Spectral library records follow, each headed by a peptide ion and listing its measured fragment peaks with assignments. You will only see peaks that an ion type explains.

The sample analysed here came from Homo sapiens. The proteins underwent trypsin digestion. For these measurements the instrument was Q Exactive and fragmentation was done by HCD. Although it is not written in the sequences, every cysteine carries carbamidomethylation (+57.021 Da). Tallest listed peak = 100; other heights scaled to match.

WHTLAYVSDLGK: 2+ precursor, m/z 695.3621
110.072	31	H immonium
129.102	27	y1-H2O
130.086	15	y1-NH3
136.076	23	Y immonium
147.113	17	y1
159.092	21	W immonium
186.124	12	y2-H2O
187.108	4	y2-NH3
187.144	7	TL-CO internal
204.135	30	y2
215.139	8	TL internal
235.108	5	AY internal
239.114	11	HT internal
286.176	5	TLA internal
296.151	6	a2
317.218	28	y3
324.145	100	b2
407.184	5	b3-H2O
425.191	10	b3
432.247	7	y4
519.279	14	y5
593.313	7	y11-H2O++
618.342	8	y6
686.852	2	precursor-NH3++
781.412	7	y7
852.445	6	y8
965.532	7	y9
1066.578	12	y10
ID confidence: 99%

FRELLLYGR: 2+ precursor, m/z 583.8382
112.087	8	R-NH3 immonium
120.081	100	F immonium
136.076	52	Y immonium
158.093	21	y1-NH3
175.119	35	y1
215.114	15	y2-NH3
232.141	9	y2
287.150	51	b2-NH3
304.177	14	b2
378.177	13	y3-NH3
395.203	14	y3
405.222	4	a3
416.194	17	b3-NH3
501.790	7	y8-NH3++
508.289	16	y4
529.282	4	b4-NH3
575.330	8	precursor-NH3++
621.376	15	y5
659.388	15	b5
734.457	19	y6
744.478	8	a6
772.472	11	b6
863.498	24	y7
935.540	9	b7
ID confidence: 99%